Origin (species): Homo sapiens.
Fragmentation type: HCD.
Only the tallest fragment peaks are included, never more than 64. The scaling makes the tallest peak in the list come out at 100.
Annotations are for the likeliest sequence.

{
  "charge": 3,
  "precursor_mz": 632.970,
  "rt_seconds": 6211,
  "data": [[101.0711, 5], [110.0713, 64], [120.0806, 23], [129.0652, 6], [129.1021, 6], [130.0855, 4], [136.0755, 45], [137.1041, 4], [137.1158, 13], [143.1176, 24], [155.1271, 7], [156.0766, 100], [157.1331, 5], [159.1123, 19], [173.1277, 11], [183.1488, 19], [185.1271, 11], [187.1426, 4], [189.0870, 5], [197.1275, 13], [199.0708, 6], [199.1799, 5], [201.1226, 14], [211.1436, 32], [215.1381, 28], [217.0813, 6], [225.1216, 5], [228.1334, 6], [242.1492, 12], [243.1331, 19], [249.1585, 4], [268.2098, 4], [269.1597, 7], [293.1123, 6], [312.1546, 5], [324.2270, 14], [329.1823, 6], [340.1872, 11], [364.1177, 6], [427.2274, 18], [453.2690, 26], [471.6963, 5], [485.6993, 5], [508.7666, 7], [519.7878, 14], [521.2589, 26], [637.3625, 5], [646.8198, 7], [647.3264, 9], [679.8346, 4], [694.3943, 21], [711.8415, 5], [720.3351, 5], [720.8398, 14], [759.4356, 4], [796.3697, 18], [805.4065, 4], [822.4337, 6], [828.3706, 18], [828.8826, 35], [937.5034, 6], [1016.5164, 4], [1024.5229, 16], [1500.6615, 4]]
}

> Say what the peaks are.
[(101.07, "a2"), (110.07, "imm H"), (120.08, "imm F"), (129.07, "b2"), (156.08, "y1"), (242.15, "b3"), (269.16, "y2"), (329.18, "b4"), (364.12, "int(SEM(+15.99))"), (427.23, "y4"), (508.77, "y10++"), (637.36, "y6"), (646.82, "y12++"), (647.33, "y12++ isotope"), (694.39, "y7"), (720.34, "y13++"), (796.37, "y15-CH4SO++"), (805.41, "y8-NH3"), (822.43, "y8"), (828.37, "y15++"), (1016.52, "y10")]

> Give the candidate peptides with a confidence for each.
AGISEM(+15.99)FEGHQGPITGIH
Confidence: 99%